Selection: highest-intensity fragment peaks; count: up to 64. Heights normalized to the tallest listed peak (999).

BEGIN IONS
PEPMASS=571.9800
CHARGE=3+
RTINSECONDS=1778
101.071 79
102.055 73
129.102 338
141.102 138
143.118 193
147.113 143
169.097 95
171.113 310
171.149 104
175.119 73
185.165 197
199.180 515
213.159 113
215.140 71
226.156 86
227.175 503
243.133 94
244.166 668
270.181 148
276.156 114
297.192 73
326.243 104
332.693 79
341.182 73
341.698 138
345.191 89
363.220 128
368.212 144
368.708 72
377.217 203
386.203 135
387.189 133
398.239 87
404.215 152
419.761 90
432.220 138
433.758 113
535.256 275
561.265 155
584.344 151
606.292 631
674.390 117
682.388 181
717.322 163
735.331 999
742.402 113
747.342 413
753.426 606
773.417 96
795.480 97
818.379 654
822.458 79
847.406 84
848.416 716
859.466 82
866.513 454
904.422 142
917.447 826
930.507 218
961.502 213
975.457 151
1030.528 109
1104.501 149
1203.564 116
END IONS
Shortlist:
- APAKVQSALLEAMQEK [99%]
Theoretical neutral mass: 1712.9131 Da
Precursor mass error: +3.0 ppm
Cleavages seen: 10 of 15
Organism: Cellulophaga lytica
Residues the ladder does not order: A1-P2, A3-S7
What each peak is:
- y6, 735.331
- y7, 848.416
- y5, 606.292
- b8, 753.426
- int. LL-CO, 199.180
- int. LL, 227.175
- b9, 866.513
- y1-H2O, 129.102
- y4, 535.256
- y8, 961.502
- b8^2+, 377.217
- b7, 682.388
- y6-H2O, 717.322
- y3, 404.215
- b8-H2O^2+, 368.212
- y1, 147.113
- b7^2+, 341.698
- a2, 141.102
- y3-H2O, 386.203
- y3-NH3, 387.189
- y2, 276.156
- b9^2+, 433.758
- y14^2+, 773.417
- b2, 169.097
- int. LE, 243.133
- immonium Q, 101.071
- b7-H2O^2+, 332.693
- immonium E, 102.055
- int. PAK, 297.192
- int. LE-CO, 215.140

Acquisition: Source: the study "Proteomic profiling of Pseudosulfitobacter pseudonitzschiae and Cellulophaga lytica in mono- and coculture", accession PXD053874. Species listed for the study: Cellulophaga lytica and Pseudosulfitobacter pseudonitzschiae. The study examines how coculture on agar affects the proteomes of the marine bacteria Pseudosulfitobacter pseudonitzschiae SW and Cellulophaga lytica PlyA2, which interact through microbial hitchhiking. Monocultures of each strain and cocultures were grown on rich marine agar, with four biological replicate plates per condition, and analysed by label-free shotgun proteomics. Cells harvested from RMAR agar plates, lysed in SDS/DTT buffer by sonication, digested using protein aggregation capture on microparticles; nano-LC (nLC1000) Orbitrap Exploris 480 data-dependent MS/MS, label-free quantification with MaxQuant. Protease used: trypsin. Acquisition: HCD on Orbitrap Exploris 480.